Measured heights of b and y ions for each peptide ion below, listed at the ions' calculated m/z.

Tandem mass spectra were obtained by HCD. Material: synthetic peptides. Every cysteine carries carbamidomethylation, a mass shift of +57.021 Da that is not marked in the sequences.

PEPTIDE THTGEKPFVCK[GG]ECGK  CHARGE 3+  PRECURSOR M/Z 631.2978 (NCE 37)
(147.113 12) y1
(204.134 16) y2
(239.114 100) b2
(340.162 12) b3
(364.165 27) y3
(376.190 5) b7++
(493.208 15) y4
(526.226 7) b5
(619.786 9) y9++
(654.321 5) b6
(683.834 6) y10++
(735.345 16) y5
(827.390 11) y13++
(895.376 39) y6
(994.444 22) y7
(1141.513 10) y8
(1238.566 49) y9

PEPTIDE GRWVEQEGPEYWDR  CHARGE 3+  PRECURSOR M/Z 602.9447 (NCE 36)
(175.119 79) y1
(214.130 16) b2
(290.146 18) y2
(314.664 4) b5++
(400.209 16) b3
(433.196 28) y6++
(461.706 1) y7++
(476.225 50) y3
(499.278 48) b4
(628.320 68) b5
(639.289 100) y4
(756.379 43) b6
(768.331 54) y5
(865.384 68) y6
(885.421 26) b7
(922.405 62) y7
(942.443 32) b8
(1051.448 16) y8
(1168.538 2) b10

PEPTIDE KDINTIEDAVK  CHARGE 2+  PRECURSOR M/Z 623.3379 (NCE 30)
(147.113 88) y1
(244.129 42) b2
(246.181 26) y2
(317.218 36) y3
(357.213 33) b3
(432.245 26) y4
(465.232 7) b8++
(471.256 8) b4
(561.288 37) y5
(674.372 28) y6
(685.388 13) b6
(775.420 49) y7
(814.430 11) b7
(889.463 90) y8
(929.457 45) b8
(1000.495 72) b9
(1002.547 74) y9
(1099.563 50) b10
(1117.573 100) y10

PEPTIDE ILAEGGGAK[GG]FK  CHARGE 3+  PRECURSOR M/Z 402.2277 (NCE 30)
(147.113 54) y1
(227.175 40) b2
(294.181 39) y2
(298.213 4) b3
(304.182 9) y4++
(332.692 12) y5++
(361.203 11) y6++
(389.714 5) y7++
(427.255 3) b4
(484.277 5) b5
(489.754 3) y9++
(536.319 55) y3
(541.298 2) b6
(598.320 3) b7
(607.356 21) y4
(664.378 29) y5
(721.399 44) y6
(778.421 100) y7
(907.463 22) y8
(978.500 12) y9

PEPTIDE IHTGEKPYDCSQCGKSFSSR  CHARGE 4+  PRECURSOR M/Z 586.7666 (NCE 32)
(175.119 7) y1
(251.150 100) b2
(262.151 3) y2
(349.183 15) y3
(352.198 11) b3
(356.193 4) y6++
(384.704 4) y7++
(463.740 2) b8++
(464.719 13) y8++
(496.251 21) y4
(521.254 1) b9++
(528.748 3) y9++
(538.262 5) b5
(560.236 27) y14+++
(572.264 12) y10++
(583.283 79) y5
(601.269 1) b10++
(602.935 14) y15+++
(644.785 3) b11++
(652.280 36) y11++
(664.956 15) y17+++
(665.961 3) b17+++
(666.357 4) b6
(698.639 95) y18+++
(708.814 2) b12++
(709.793 33) y12++
(711.378 8) y6
(744.325 7) y19+++
(768.400 23) y7
(791.325 29) y13++
(817.340 1) b14++
(839.851 99) y14++
(903.898 4) y15++
(928.431 21) y8
(996.931 3) y17++
(1047.454 1) y18++
(1056.489 5) y9
(1143.521 5) y10
(1303.552 3) y11
(1418.579 3) y12

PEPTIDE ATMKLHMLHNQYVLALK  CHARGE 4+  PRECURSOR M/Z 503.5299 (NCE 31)
(147.113 76) y1
(173.092 42) b2
(222.663 5) y4++
(260.197 55) y2
(331.234 55) y3
(341.689 6) b6++
(393.204 16) b10+++
(435.890 44) b11+++
(444.318 100) y4
(490.244 13) b12+++
(532.281 22) b9++
(543.309 18) y9++
(543.386 68) y5
(545.312 7) b5
(569.996 35) y14+++
(589.302 43) b10++
(599.851 7) y10++
(613.676 61) y15+++
(647.358 54) y16+++
(653.331 60) b11++
(665.371 32) y11++
(682.370 15) b6
(706.450 62) y6
(733.900 37) y12++
(734.863 55) b12++
(784.397 42) b13++
(790.443 38) y13++
(834.508 12) y7
(840.939 30) b14++
(854.490 23) y14++
(926.495 7) b8
(948.551 18) y8

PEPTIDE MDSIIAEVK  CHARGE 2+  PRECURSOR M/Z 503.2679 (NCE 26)
(147.113 26) y1
(246.181 16) y2
(247.075 53) b2
(334.107 21) b3
(375.224 5) y3
(446.261 25) y4
(447.191 4) b4
(559.345 72) y5
(672.429 23) y6
(759.461 100) y7
(874.488 89) y8